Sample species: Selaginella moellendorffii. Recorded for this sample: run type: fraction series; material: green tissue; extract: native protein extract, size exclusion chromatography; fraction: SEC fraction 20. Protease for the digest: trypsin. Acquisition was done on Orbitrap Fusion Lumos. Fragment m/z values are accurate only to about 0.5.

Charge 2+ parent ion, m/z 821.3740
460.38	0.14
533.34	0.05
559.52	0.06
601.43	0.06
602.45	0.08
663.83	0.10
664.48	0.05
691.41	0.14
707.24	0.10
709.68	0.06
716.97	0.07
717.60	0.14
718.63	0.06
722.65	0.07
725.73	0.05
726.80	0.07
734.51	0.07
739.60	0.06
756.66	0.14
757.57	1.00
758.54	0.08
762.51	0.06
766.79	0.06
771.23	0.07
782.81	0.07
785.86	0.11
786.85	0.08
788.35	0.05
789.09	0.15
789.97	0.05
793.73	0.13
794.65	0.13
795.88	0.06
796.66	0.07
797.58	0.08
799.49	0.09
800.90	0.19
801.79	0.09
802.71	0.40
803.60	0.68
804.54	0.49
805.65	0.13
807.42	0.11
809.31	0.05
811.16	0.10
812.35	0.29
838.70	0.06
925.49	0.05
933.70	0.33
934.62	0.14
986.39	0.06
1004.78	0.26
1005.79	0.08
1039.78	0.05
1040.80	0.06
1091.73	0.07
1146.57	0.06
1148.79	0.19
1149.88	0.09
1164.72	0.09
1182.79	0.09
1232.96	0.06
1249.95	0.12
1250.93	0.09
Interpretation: SSSMTGSAESGTVAVDR
Confidence in the match: near certain
PTMs: none; Elemental formula: C63H108N20O29S; Monoisotopic mass: 1640.7312 Da; Error: +1.4 ppm; Share of listed intensity explained: 26%; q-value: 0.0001; Protein match: Uncharacterized protein (SELMODRAFT_164833, D8QRL7); Residues: 858-874
What each peak is:
460.38	0.14 y4
533.34	0.05 b6-H2O
559.52	0.06 y5
601.43	0.06 ?
602.45	0.08 ?
663.83	0.10 ?
664.48	0.05 ?
691.41	0.14 ?
707.24	0.10 ?
709.68	0.06 b8
716.97	0.07 ?
717.60	0.14 y7
718.63	0.06 y7 iso1
722.65	0.07 ?
725.73	0.05 ?
726.80	0.07 ?
734.51	0.07 ?
739.60	0.06 ?
756.66	0.14 ?
757.57	1.00 ?
758.54	0.08 ?
762.51	0.06 ?
766.79	0.06 ?
771.23	0.07 ?
782.81	0.07 ?
785.86	0.11 ?
786.85	0.08 ?
788.35	0.05 ?
789.09	0.15 ?
789.97	0.05 ?
793.73	0.13 ?
794.65	0.13 ?
795.88	0.06 ?
796.66	0.07 ?
797.58	0.08 ?
799.49	0.09 ?
800.90	0.19 ?
801.79	0.09 ?
802.71	0.40 ?
803.60	0.68 ?
804.54	0.49 ?
805.65	0.13 ?
807.42	0.11 ?
809.31	0.05 ?
811.16	0.10 ?
812.35	0.29 ?
838.70	0.06 b9
925.49	0.05 b10
933.70	0.33 y9
934.62	0.14 y9 iso1
986.39	0.06 ?
1004.78	0.26 y10
1005.79	0.08 y10 iso1
1039.78	0.05 ?
1040.80	0.06 ?
1091.73	0.07 y11
1146.57	0.06 ?
1148.79	0.19 y12
1149.88	0.09 y12 iso1
1164.72	0.09 b13-H2O
1182.79	0.09 b13
1232.96	0.06 ?
1249.95	0.12 y13
1250.93	0.09 y13 iso1